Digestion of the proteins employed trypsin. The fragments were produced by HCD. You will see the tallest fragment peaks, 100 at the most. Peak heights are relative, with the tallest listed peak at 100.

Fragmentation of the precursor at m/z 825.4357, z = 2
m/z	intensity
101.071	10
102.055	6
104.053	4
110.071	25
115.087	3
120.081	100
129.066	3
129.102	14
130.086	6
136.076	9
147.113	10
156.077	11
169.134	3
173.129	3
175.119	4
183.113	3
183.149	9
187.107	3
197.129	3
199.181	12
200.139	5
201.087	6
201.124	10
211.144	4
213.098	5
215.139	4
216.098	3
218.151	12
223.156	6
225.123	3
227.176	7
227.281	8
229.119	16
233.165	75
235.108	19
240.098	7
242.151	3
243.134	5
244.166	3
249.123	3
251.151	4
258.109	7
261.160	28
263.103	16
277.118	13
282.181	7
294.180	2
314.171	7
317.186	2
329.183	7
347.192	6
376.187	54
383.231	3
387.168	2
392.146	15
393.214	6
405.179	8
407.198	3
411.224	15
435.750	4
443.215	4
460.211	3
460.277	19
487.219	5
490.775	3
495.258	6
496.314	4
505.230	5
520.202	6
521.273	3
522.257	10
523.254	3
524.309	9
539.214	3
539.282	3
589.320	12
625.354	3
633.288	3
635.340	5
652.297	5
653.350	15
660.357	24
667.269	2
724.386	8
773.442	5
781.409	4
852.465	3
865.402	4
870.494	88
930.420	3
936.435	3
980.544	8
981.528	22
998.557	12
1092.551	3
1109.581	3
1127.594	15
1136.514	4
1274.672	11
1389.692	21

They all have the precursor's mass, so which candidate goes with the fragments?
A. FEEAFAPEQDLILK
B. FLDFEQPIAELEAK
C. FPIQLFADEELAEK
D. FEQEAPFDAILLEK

Choice B, FLDFEQPIAELEAK. Matched b and y ions stand at 2 for A, 17 for B, 4 for C and 3 for D.

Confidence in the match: strong, 90%
Peak labels: 147.11 (y(1)), 218.15 (y(2)), 347.19 (y(3)), 460.28 (y(4)), 589.32 (y(5)), 660.36 (y(6)), 773.44 (y(7)), 870.49 (y(8)), 435.75 (y(8)^2), 998.56 (y(9)), 1127.59 (y(10)), 1274.67 (y(11)), 1389.69 (y(12)), 261.16 (b(2)), 376.19 (b(3)), 523.25 (b(4)), 652.30 (b(5)), 129.10 (y(1)-18), 130.09 (y(1)-17), 200.14 (y(2)-18), 201.12 (y(2)-17), 329.18 (y(3)-18), 980.54 (y(9)-18), 981.53 (y(9)-17), 490.78 (y(9)-18^2), 1109.58 (y(10)-18), 233.17 (a(2)), 495.26 (a(4)), 183.15 (int(PI-28)), 201.09 (int(AE)), 211.14 (int(PI)), 215.14 (int(EL-28)), 225.12 (int(EL-18)), 229.12 (int(LD)), 235.11 (int(DF-28)), 240.10 (int(EQ-18)), 243.13 (int(EL)), 249.12 (int(FE-28)), 258.11 (int(EQ)), 263.10 (int(DF)), 277.12 (int(FE)), 282.18 (int(PIA)), 314.17 (int(IAE)), 387.17 (int(FEQ-18)), 392.15 (int(DFE)), 405.18 (int(FEQ)), 411.22 (int(PIAE)), 443.22 (int(AELE)), 505.23 (int(LDFE)), 520.20 (int(DFEQ)), 524.31 (int(PIAEL)), 653.35 (int(PIAELE)), 101.07 (Q immonium), 102.06 (E immonium), 120.08 (F immonium)